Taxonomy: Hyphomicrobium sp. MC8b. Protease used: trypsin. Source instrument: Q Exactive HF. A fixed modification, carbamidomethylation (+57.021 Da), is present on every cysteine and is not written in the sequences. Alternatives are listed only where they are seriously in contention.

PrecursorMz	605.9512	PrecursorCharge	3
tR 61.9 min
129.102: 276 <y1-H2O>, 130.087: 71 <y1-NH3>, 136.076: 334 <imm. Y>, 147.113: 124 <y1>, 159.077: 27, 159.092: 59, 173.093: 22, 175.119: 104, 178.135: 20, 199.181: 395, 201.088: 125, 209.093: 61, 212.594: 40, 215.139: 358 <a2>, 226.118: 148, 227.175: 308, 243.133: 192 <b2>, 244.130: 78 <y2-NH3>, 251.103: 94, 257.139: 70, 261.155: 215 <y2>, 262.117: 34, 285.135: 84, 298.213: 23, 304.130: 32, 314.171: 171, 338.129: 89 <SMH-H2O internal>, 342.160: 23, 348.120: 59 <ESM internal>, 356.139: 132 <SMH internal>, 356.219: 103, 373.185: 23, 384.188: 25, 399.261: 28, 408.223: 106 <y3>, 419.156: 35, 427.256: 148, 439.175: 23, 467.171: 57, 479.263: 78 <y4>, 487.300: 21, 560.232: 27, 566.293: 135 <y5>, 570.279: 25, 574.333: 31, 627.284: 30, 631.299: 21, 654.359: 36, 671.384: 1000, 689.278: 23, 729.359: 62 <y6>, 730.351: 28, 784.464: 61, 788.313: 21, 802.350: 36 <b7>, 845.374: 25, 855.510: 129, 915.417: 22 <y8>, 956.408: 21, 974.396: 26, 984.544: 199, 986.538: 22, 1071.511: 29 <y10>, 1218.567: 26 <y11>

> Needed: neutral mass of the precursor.
Neutral mass = 3 × (m/z − 1.00728) = 1814.832 Da.

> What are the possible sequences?
LESMHFGVADYSAFNK (firm)
Probably mixed in: LLEAIPSAGALR, 2+, precursor 605.86. Ions: y1 175.119, b2 227.175, b3 356.219, b4 427.256, y5 487.300, y6 574.333, y7 671.384, y8 784.464, y10 984.544